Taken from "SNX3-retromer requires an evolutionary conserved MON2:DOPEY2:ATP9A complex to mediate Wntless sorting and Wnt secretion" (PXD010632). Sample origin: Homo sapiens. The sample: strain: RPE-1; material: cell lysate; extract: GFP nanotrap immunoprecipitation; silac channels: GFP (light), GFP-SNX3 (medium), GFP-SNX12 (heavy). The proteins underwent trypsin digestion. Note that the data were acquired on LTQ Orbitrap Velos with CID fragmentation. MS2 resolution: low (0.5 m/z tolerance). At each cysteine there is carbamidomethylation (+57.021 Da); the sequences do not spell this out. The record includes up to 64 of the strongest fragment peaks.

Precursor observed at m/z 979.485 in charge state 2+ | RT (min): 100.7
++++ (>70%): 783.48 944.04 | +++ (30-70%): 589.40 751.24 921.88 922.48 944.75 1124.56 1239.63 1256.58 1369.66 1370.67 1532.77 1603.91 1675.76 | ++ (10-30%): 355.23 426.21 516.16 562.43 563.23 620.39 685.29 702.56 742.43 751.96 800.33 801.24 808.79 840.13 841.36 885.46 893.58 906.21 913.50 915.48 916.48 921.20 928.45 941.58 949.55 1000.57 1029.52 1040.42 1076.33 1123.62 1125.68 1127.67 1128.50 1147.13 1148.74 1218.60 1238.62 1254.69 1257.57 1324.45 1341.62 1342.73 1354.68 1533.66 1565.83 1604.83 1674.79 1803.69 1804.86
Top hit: DLIDFDDR[Label:13C(6)15N(4)]QQIYAAEK[Label:13C(6)15N(2)] (near certain)
PTMs: a heavy SILAC label on R8 and a heavy SILAC label on K16
Calculated mass: 1956.9548 Da
Matched intensity: 46%
Bond coverage: 12 of 15
From protein: Desmoplakin (DSP, P15924)
Location: 2076-2091
Stretches of unproven order: E15-K16
Fragment assignments: 355.23 y3 | 426.21 y4 | 589.40 y5 | 685.29 b11²⁺ or y6-NH3 | 751.24 y12²⁺ | 808.79 y13²⁺ | 921.88 y15²⁺ | 941.58 y8-NH3 | 1000.57 b8 | 1124.56 y9 | 1125.68 y9+i | 1238.62 b10-H2O | 1239.63 y10 | 1256.58 b10 | 1257.57 b10+i | 1341.62 a11 | 1354.68 y11 | 1369.66 b11 | 1370.67 b11+i | 1532.77 b12 | 1533.66 b12+i | 1603.91 b13 | 1604.83 b13+i | 1674.79 b14